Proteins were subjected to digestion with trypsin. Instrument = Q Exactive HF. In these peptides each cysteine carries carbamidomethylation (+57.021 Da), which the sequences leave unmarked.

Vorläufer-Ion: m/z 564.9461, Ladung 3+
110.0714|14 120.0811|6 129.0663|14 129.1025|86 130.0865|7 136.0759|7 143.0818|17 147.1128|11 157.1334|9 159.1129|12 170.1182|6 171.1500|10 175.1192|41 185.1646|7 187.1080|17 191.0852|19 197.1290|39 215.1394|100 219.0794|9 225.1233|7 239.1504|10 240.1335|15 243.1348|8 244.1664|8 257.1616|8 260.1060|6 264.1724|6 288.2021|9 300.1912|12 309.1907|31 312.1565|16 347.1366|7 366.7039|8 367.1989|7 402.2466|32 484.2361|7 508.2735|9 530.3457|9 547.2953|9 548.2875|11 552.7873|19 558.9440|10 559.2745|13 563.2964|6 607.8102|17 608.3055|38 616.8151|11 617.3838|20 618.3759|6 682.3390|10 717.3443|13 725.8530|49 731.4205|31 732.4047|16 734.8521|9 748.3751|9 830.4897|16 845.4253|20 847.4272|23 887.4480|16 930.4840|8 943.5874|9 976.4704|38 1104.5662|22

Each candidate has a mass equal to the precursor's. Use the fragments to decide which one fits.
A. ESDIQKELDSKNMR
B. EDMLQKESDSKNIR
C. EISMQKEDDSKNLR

Candidate C, EISMQKEDDSKNLR. Counting the matched b and y ions gives 2 for A, 8 for B and 15 for C.

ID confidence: 99%
Fragment matches: 175.1192 y1, 191.0852 int(SM-CO), 215.1394 a2, 219.0794 int(SM), 225.1233 b2-H2O, 243.1348 b2, 257.1616 y4-NH3^2+, 260.1060 int(MQ), 288.2021 y2, 309.1907 y5^2+, 312.1565 b3-H2O, 347.1366 int(SMQ), 366.7039 y6^2+, 402.2466 y3, 484.2361 y12^3+, 530.3457 y4, 552.7873 y9^2+, 558.9440 parent-H2O^3+, 559.2745 parent-NH3^3+, 607.8102 y10-H2O^2+, 608.3055 y10-NH3^2+, 616.8151 y10^2+, 682.3390 y11^2+, 717.3443 y12-NH3^2+, 725.8530 y12^2+, 732.4047 y6, 847.4272 y7, 976.4704 y8, 1104.5662 y9